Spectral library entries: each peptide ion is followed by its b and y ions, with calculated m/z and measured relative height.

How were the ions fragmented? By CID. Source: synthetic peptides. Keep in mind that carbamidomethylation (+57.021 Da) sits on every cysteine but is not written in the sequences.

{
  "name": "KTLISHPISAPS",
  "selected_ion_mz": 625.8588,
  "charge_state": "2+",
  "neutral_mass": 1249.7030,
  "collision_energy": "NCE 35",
  "m_z": [203.103, 230.150, 274.140, 343.234, 361.172, 445.777, 456.318, 474.256, 489.293, 511.287, 524.811, 543.350, 561.811, 571.309, 573.338, 680.409, 708.367, 777.462, 795.400, 890.546, 908.484, 977.578, 1021.568, 1048.615, 1122.615],
  "ab": [35, 1, 4, 2, 2, 5, 8, 1, 3, 2, 19, 4, 6, 24, 35, 34, 5, 2, 15, 25, 5, 11, 8, 100, 17],
  "assignment": ["y2", "b2", "y3", "b3", "y4", "b8^2", "b4", "y5", "b9^2", "y10^2", "b10^2", "b5", "y11^2", "y6", "b11^2", "b6", "y7", "b7", "y8", "b8", "y9", "b9", "y10", "b10", "y11"]
}

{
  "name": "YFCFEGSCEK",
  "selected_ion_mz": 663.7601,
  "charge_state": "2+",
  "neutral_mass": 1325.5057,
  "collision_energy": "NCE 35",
  "m_z": [276.155, 311.139, 428.679, 436.186, 471.170, 508.694, 523.218, 580.240, 582.228, 618.238, 709.282, 747.281, 804.302, 856.351, 891.334, 1016.381, 1051.365, 1163.450, 1180.407],
  "ab": [1, 20, 1, 7, 34, 40, 8, 46, 14, 6, 34, 13, 3, 63, 2, 100, 1, 4, 4],
  "assignment": ["y2", "b2", "y7^2", "y3", "b3", "y8^2", "y4", "y5", "y9^2", "b4", "y6", "b5", "b6", "y7", "b7", "y8", "b8", "y9", "b9"]
}

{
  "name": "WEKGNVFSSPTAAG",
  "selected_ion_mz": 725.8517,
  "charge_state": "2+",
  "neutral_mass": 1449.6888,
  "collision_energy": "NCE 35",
  "m_z": [218.114, 316.129, 416.214, 431.216, 444.224, 474.732, 501.246, 503.246, 518.248, 566.775, 568.291, 590.278, 615.289, 617.299, 652.817, 688.336, 714.357, 737.346, 836.415, 861.425, 948.457, 950.458, 1007.479, 1035.489, 1132.542, 1135.574, 1233.590, 1264.617, 1304.627],
  "ab": [1, 10, 60, 2, 13, 2, 6, 38, 7, 6, 8, 32, 25, 17, 60, 100, 66, 37, 13, 68, 55, 6, 18, 76, 3, 24, 9, 3, 3],
  "assignment": ["y3", "b2", "y5", "b7^2", "b3", "b8^2", "b4", "y6", "b9^2", "b10^2", "y12^2", "y7", "b5", "b11^2", "b12^2", "b13^2", "b6", "y8", "y9", "b7", "b8", "y10", "y11", "b9", "b10", "y12", "b11", "y13", "b12"]
}

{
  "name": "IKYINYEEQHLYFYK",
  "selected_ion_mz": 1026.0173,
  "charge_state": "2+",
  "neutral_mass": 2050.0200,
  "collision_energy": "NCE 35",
  "m_z": [310.176, 405.250, 457.245, 518.334, 620.308, 632.377, 659.825, 710.333, 716.367, 733.392, 767.354, 795.440, 797.899, 823.896, 870.451, 871.433, 905.428, 924.483, 952.965, 969.475, 998.509, 1053.525, 1127.552, 1181.584, 1256.595, 1318.643, 1419.658, 1431.727, 1533.701, 1594.790, 1646.785, 1741.858, 1809.848, 1904.922],
  "ab": [7, 13, 27, 7, 41, 5, 2, 5, 6, 23, 15, 12, 15, 13, 29, 43, 100, 11, 53, 25, 18, 8, 31, 13, 42, 17, 37, 37, 49, 31, 21, 14, 13, 2],
  "assignment": ["y2", "b3", "y3", "b4", "y4", "b5", "b10^2", "y10^2", "b11^2", "y5", "y11^2", "b6", "b12^2", "y12^2", "y6", "b13^2", "y13^2", "b7", "b14^2", "y14^2", "y7", "b8", "y8", "b9", "y9", "b10", "y10", "b11", "y11", "b12", "y12", "b13", "y13", "b14"]
}

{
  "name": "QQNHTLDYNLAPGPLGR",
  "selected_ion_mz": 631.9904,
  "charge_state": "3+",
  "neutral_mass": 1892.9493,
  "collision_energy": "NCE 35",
  "m_z": [298.679, 334.198, 442.277, 499.299, 500.728, 529.293, 557.749, 586.807, 596.352, 614.291, 649.810, 667.389, 698.336, 726.847, 780.473, 894.516, 1227.575, 1298.612],
  "ab": [16, 3, 3, 5, 2, 2, 9, 1, 100, 38, 62, 19, 1, 1, 2, 2, 1, 4],
  "assignment": ["y6^2", "y7^2", "y4", "y5", "b8^2", "y10^2", "b9^2", "y11^2", "y6", "b10^2", "b11^2", "y7", "b12^2", "b13^2", "y8", "y9", "b10", "b11"]
}

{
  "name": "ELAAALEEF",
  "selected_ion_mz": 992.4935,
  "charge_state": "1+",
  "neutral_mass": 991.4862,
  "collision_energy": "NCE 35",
  "m_z": [314.171, 385.208, 456.245, 537.255, 569.329, 608.293, 679.330, 698.372, 750.367, 827.415, 863.451],
  "ab": [1, 2, 4, 4, 26, 7, 13, 38, 11, 100, 5],
  "assignment": ["b3", "b4", "b5", "y4", "b6", "y5", "y6", "b7", "y7", "b8", "y8"]
}

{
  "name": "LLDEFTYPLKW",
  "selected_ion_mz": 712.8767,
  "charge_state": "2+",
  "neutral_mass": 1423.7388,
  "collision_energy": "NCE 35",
  "m_z": [205.097, 227.175, 333.192, 342.202, 353.700, 446.276, 471.245, 477.758, 542.279, 543.329, 599.793, 610.832, 618.313, 656.335, 706.392, 719.361, 807.440, 882.424, 954.508, 979.477, 1083.551, 1092.561, 1198.578, 1220.656, 1311.662],
  "ab": [4, 6, 22, 8, 2, 7, 12, 2, 9, 100, 17, 17, 35, 24, 11, 5, 29, 66, 21, 2, 11, 36, 43, 40, 2],
  "assignment": ["y1", "b2", "y2", "b3", "y5^2", "y3", "b4", "y7^2", "y8^2", "y4", "y9^2", "b10^2", "b5", "y10^2", "y5", "b6", "y6", "b7", "y7", "b8", "y8", "b9", "y9", "b10", "y10"]
}

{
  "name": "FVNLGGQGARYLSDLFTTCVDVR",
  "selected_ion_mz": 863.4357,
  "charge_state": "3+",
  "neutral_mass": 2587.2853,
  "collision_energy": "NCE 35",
  "m_z": [274.187, 361.187, 389.214, 474.271, 488.283, 499.242, 500.770, 582.301, 613.298, 638.844, 648.313, 656.814, 682.359, 713.356, 716.373, 739.873, 749.361, 773.394, 794.887, 796.415, 850.409, 869.949, 872.938, 908.457, 920.473, 936.967, 970.997, 997.477, 1000.532, 1000.997, 1029.507, 1051.012, 1058.018, 1100.546, 1110.561, 1114.560, 1158.060, 1163.596, 1171.582, 1207.594, 1225.588, 1276.680, 1312.620, 1363.712, 1738.891],
  "ab": [11, 7, 15, 4, 15, 4, 2, 7, 4, 13, 39, 7, 13, 7, 11, 28, 57, 100, 9, 30, 65, 13, 2, 2, 37, 7, 11, 63, 13, 7, 7, 9, 7, 22, 11, 4, 11, 13, 9, 37, 7, 9, 11, 2, 2],
  "assignment": ["y2", "b3", "y3", "b4", "y4", "y8^2", "b10^2", "b11^2", "y10^2", "b12^2", "y5", "y11^2", "b13^2", "y12^2", "b7", "b14^2", "y6", "b8", "y13^2", "b15^2", "y7", "b16^2", "y14^2", "y15^2", "b17^2", "y16^2", "b18^2", "y8", "b10", "y17^2", "y18^2", "b19^2", "y19^2", "b20^2", "y9", "y20^2", "b21^2", "b11", "y21^2", "b22^2", "y10", "b12", "y11", "b13", "b16"]
}

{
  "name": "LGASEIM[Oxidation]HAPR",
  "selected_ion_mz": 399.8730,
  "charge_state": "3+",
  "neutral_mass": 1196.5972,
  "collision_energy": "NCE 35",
  "m_z": [171.113, 242.150, 272.172, 343.209, 370.697, 435.219, 478.735, 480.268, 514.253, 542.764],
  "ab": [9, 3, 2, 3, 3, 3, 13, 2, 57, 100],
  "assignment": ["b2", "b3", "y2", "y3", "y6^2", "y7^2", "y8^2", "y4", "y9^2", "y10^2"]
}

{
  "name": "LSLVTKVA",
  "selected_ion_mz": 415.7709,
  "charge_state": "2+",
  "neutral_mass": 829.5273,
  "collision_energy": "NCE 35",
  "m_z": [189.123, 201.123, 314.207, 315.713, 317.218, 321.713, 359.229, 371.247, 514.324, 517.334, 630.419, 642.419, 717.451, 741.487],
  "ab": [15, 51, 21, 30, 13, 9, 13, 100, 9, 62, 98, 25, 21, 43],
  "assignment": ["y2", "b2", "b3", "y6^2", "y3", "b6^2", "y7^2", "b7^2", "b5", "y5", "y6", "b6", "y7", "b7"]
}